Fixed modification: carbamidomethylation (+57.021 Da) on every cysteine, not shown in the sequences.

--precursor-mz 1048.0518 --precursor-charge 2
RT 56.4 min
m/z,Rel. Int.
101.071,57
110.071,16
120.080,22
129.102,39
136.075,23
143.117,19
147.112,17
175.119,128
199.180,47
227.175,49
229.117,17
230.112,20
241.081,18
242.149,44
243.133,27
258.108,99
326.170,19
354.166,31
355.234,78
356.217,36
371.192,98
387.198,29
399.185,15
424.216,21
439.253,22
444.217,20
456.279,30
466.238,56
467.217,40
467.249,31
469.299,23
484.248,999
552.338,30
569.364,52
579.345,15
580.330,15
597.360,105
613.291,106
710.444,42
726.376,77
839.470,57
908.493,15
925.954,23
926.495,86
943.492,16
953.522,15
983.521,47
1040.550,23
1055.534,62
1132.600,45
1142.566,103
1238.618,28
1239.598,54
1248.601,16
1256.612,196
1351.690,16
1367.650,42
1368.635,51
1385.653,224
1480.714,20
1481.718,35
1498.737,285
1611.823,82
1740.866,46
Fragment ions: y4 484.248; y13 1498.737; y12 1385.653; y1 175.119; y5 613.291; b5 597.360; y10 1142.566; int(QE) 258.108; int(LQE) 371.192; y8 926.495; b3 355.234; y6 726.376; y9 1055.534; imm(Q) 101.071; y4-H2O 466.238; b11-NH3 1239.598; a5 569.364; y12-NH3 1368.635; b2 227.175; a2 199.180; y15 1740.866; int(LQ) 242.149; b6 710.444; y12-H2O 1367.650; int(EIL) 356.217; y13-NH3 1481.718; b4-NH3 467.249; y3 387.198; b11-H2O 1238.618; int(EI) 243.133; y16-H2O^2 925.954; y13-H2O 1480.714; int(QE-CO) 230.112; b8 953.522; b5-NH3 580.330; b5-H2O 579.345
Top candidate: LLQEILENSESLLEPPDR
How sure: very strong
Alternative assignments: none
Mods: none
Elemental formula: C91H151N23O33
Precursor mass error: +2.2 ppm
Intensity explained: 78%
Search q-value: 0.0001
Protein: Junctophilin-2 (JPH2, Q9BR39)
Position in protein: 438-455
Neutral mass: 2094.089 Da
Order not fixed by the main ion series: E4-I5, E7-N8, S11-L12, P16-D17

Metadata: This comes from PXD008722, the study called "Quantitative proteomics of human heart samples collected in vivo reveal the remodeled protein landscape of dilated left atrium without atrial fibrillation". The origin of the sample is Homo sapiens. Experimental condition: material: right atrium biopsy; clinical group: mitral valve regurgitation; fraction: 10. The enzyme used for digestion was trypsin. Instrument and fragmentation method: Q Exactive, HCD.